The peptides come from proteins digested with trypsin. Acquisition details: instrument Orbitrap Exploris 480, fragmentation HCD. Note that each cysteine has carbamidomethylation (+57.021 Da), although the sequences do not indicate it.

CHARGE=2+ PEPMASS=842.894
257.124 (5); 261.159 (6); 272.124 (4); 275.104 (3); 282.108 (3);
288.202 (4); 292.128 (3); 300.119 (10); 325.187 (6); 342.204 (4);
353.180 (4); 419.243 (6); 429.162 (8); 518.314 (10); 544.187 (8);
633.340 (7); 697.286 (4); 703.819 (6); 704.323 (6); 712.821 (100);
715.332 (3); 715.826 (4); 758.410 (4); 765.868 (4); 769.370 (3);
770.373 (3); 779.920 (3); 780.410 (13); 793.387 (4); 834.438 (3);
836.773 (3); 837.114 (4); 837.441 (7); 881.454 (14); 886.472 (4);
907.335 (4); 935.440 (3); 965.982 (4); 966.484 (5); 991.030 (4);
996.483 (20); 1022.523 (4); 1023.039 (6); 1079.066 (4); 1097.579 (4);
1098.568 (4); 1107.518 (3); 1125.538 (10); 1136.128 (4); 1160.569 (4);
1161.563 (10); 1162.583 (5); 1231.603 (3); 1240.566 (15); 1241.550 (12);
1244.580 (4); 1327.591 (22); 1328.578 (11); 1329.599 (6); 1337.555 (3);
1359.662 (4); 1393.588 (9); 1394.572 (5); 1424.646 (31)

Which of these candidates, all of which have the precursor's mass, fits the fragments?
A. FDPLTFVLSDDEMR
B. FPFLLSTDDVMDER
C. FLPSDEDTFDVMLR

Answer: C
Matches (b and y ions) = 1 for A, 1 for B and 14 for C.

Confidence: 0.99
Assignments:
m/z 288.202: y_2
m/z 419.243: y_3
m/z 518.314: y_4
m/z 633.340: y_5
m/z 780.410: y_6
m/z 881.454: y_7
m/z 996.483: y_8
m/z 1125.538: y_9
m/z 1240.566: y_10
m/z 1327.591: y_11
m/z 1424.646: y_12
m/z 712.821: y_12²⁺
m/z 769.370: y_13²⁺
m/z 261.159: b_2
m/z 1107.518: y_9-H2O
m/z 703.819: y_12-H2O²⁺
m/z 282.108: internal-PSD-H2O
m/z 300.119: internal-PSD
m/z 429.162: internal-PSDE
m/z 544.187: internal-PSDED
m/z 704.323: y_12-H2O²⁺+i